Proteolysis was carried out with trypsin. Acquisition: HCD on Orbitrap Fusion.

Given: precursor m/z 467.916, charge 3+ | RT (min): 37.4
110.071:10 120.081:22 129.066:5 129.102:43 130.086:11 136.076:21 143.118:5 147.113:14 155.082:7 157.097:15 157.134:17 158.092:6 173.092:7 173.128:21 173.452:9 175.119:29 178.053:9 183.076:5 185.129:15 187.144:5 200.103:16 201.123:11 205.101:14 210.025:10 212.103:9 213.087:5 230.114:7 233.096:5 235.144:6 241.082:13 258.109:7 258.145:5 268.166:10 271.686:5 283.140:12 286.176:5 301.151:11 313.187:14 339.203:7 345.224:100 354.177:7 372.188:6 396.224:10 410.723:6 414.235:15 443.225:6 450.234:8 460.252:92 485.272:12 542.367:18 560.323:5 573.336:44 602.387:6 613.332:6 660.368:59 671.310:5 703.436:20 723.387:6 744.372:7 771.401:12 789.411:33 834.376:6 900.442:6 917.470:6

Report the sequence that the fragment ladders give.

The precursor is at m/z 467.916, its charge is 3+, and its neutral mass is 1400.726 Da.

y ladder as read from the C-terminus, with water plus a proton (19.018) as the base:
y1 175.119: +156.101 = R
y3 345.224: +170.105 = a gap that fits A + V, or G + L/I (order open)
y4 460.252: +115.028 = D
y5 573.336: +113.084 = L/I
y6 660.368: +87.032 = S
y7 789.411: +129.043 = E
y8 917.470: +128.059 = Q
Remaining mass between the last y ion and MH+: 484.26 = a gap, left open

b series, reading in from the N-terminus, initial value a proton (1.007):
b2 185.129: +184.122 = a gap that fits A + L/I (order open)
b3 313.187: +128.058 = Q
b4 414.235: +101.048 = T
b5 485.272: +71.037 = A
b6 613.332: +128.060 = Q

Reading, N- to C-terminus: (184.122 Da)QTAQESLD(170.105 Da)R (unresolved stretches are given as masses). I and L are not distinguished.

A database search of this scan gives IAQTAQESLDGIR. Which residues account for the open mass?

The gap of 184.122 is IA, calculated 184.121.
The gap of 170.105 is GI, calculated 170.106.
Calculated mass 1400.726 Da; observed 1400.726 Da.

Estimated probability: 99%
Annotated peaks: 155.082 [int TA-H2O], 157.134 [a2], 158.092 [y1-NH3], 173.092 [int TA], 173.128 [int SL-CO], 175.119 [y1], 185.129 [b2], 200.103 [int AQ], 201.123 [int SL], 212.103 [int QT-H2O], 230.114 [int QT], 258.109 [int QE], 283.140 [int AQT-H2O], 301.151 [int AQT], 313.187 [b3], 345.224 [y3], 372.188 [int AQTA], 396.224 [b4-H2O], 414.235 [b4], 443.225 [y4-NH3], 450.234 [y8-H2O++], 460.252 [y4], 485.272 [b5], 573.336 [y5], 613.332 [b6], 660.368 [y6], 771.401 [y7-H2O], 789.411 [y7], 900.442 [y8-NH3], 917.470 [y8]